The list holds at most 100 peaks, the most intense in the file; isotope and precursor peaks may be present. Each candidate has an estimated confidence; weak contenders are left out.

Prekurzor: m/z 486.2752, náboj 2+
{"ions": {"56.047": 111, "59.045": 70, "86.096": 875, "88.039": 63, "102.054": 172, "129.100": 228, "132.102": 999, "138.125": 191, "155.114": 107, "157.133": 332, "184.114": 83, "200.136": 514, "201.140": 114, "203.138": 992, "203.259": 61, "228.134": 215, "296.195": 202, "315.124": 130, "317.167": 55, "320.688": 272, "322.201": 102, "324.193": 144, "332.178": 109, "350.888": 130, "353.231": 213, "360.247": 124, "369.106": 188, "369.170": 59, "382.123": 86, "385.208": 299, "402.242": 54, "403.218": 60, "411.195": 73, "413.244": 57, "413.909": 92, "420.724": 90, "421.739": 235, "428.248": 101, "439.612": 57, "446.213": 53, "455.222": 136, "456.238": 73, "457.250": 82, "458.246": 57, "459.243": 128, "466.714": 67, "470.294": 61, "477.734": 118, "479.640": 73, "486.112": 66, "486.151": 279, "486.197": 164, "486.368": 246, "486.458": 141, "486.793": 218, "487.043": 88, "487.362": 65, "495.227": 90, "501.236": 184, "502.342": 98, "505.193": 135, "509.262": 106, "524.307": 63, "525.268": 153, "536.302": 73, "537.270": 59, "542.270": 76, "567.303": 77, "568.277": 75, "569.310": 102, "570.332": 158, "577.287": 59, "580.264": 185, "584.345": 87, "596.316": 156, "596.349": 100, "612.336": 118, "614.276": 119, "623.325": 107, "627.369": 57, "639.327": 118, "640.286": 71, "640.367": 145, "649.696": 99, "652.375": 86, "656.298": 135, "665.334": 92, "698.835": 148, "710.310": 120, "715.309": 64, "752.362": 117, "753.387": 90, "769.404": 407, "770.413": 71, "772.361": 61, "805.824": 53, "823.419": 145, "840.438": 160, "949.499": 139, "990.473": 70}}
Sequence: NILDIAEAI, 99%
Formula: C43H74N10O15; Precursor mass error: +2.4 ppm; Protein match: succinate dehydrogenase (sdhA, I3R8D5); Protein positions: 544-552; Protein's organism: Haloferax mediterranei; Measured neutral mass: 970.536 Da; Termini: one end was not made by the enzyme; Residues whose order the peaks leave open: N1-I2, L3-D4
Assignments:
mz,ion
132.102,y1
203.138,y2
86.096,immonium L/I
200.136,a2
769.404,b7
385.208,y4-H2O
228.134,b2
102.054,immonium E
840.438,b8
640.367,b6
823.419,b8-NH3
324.193,b3-NH3
201.140,a2 M+1
332.178,y3
623.325,b6-NH3
428.248,a4
456.238,b4
770.413,b7 M+1
88.039,immonium D
403.218,y4

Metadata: This sample is of Haloferax mediterranei ATCC 33500 origin. The enzyme used for digestion was trypsin. The data were collected using CID fragmentation.